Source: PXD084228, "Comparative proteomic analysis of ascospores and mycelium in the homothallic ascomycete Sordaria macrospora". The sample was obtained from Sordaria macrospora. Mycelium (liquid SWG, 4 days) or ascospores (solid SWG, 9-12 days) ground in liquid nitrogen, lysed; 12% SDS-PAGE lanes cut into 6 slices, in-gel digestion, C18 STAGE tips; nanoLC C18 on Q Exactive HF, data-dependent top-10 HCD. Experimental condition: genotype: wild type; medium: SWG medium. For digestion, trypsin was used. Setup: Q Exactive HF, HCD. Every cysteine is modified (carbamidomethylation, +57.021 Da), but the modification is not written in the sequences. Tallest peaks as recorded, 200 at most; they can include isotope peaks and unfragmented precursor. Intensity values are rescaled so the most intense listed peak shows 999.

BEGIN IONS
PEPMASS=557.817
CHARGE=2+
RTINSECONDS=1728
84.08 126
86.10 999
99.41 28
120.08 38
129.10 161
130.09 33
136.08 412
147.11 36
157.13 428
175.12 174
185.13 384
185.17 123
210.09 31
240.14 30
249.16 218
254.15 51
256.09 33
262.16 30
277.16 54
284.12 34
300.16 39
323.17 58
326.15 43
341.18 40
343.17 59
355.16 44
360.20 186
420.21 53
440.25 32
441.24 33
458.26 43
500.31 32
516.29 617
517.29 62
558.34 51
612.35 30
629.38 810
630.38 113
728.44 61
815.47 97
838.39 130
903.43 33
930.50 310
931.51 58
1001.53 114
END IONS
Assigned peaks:
175.12	y1
360.20	y3
516.29	y5
629.38	y6
728.44	y7
815.47	y8
930.50	y9
1001.53	y10
185.13	b2
300.16	b3
343.17	y3-NH3
612.35	y6-NH3
157.13	a2
86.10	L/I immonium
517.29	y5 isotope
630.38	y6 isotope
931.51	y9 isotope
What it could be:
1) LAS[+27.9949]SVLGVGQR - 85%
2) LASS[+27.9949]VLGVGQR - 5%
The peaks do not settle the modification site.
PTMs: formylation on S3
Matched intensity: 69%
Cleavages seen: 8 of 10
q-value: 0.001
Organism: Sordaria macrospora